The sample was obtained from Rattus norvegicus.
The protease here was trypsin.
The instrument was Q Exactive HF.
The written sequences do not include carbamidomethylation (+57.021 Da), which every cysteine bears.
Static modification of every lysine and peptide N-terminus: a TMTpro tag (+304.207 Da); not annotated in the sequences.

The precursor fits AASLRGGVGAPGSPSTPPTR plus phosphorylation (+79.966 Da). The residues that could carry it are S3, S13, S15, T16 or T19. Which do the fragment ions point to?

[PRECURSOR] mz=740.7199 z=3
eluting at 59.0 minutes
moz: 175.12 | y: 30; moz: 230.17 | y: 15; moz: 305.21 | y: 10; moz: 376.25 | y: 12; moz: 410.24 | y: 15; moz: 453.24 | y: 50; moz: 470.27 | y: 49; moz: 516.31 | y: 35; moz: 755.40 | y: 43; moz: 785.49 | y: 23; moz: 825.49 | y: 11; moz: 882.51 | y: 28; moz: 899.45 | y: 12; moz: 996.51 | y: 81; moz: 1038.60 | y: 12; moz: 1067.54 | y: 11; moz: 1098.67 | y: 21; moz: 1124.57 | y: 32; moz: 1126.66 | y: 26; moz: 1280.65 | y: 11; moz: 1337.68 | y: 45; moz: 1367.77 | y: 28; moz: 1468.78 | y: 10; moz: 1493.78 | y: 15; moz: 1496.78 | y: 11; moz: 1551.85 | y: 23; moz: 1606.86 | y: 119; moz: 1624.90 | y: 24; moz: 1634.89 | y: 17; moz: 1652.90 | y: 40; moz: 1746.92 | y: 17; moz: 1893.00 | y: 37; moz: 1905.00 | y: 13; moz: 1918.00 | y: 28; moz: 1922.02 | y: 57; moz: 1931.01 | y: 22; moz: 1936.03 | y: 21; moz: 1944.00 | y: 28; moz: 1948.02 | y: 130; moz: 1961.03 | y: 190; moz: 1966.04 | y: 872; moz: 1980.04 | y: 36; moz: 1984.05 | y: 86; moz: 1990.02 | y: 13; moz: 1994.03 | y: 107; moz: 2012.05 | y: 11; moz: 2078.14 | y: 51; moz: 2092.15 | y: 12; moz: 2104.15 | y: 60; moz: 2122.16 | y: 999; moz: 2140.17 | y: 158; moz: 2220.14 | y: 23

The signal assigned to y10 at 996.51, y15 at 1337.68 and y17 at 1606.86 is compatible with S3 and not with S13. Supporting ion data: y10 at 996.51, y15 at 1337.68 and y17 at 1606.86. Fit: S3, not S15. Judged by y10 at 996.51, y15 at 1337.68 and y17 at 1606.86, the fit is to S3 and not to T16. The answer is S3, corresponding to AAS[Phospho]LRGGVGAPGSPSTPPTR.

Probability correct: 99%
Marked peaks: 175.12 -> y1, 305.21 -> whole tag, 376.25 -> b1, 453.24 -> y4-NH3, 470.27 -> y4, 516.31 -> b3-H3PO4, 755.40 -> y7, 785.49 -> b5-H3PO4, 899.45 -> y9, 996.51 -> y10, 1067.54 -> y11, 1124.57 -> y12, 1126.66 -> b10-H3PO4, 1280.65 -> y14, 1337.68 -> y15, 1367.77 -> b13-H3PO4, 1493.78 -> y16, 1551.85 -> b15-H3PO4, 1606.86 -> y17, 1652.90 -> b16-H3PO4, 1746.92 -> y19-H3PO4, 2220.14 -> precursor